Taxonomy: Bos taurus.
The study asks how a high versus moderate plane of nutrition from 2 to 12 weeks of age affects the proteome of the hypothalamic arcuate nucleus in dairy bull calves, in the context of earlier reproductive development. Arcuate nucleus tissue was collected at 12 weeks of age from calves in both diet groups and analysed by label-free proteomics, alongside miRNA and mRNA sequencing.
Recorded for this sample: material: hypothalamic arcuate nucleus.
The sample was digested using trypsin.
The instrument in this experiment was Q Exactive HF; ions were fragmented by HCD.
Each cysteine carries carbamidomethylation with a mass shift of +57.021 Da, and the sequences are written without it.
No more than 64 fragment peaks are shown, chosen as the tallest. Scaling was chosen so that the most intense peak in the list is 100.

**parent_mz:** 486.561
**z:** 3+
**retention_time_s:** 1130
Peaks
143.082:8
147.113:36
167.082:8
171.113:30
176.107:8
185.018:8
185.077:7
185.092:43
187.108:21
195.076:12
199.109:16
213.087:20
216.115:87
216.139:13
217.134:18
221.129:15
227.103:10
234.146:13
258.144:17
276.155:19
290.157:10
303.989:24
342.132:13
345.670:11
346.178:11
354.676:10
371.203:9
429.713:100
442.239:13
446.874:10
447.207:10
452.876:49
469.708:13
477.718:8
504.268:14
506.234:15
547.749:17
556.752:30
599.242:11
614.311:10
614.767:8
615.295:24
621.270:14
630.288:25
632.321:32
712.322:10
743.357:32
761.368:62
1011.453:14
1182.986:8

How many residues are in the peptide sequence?
Residues: 13.

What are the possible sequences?
TPFTSTDEHAHSK
ID confidence: high

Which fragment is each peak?
- y12(3+), 452.876
- y1, 147.113
- a2, 171.113
- y10(2+), 556.752
- y11(2+), 630.288
- y10-18(2+), 547.749
- b2, 199.109
- y9(2+), 506.234
- y9, 1011.453
- y4, 442.239
- y2, 234.146
- y6-18(2+), 345.670
- b3, 346.178
- y5(2+), 290.157
- y6(2+), 354.676
- y3, 371.203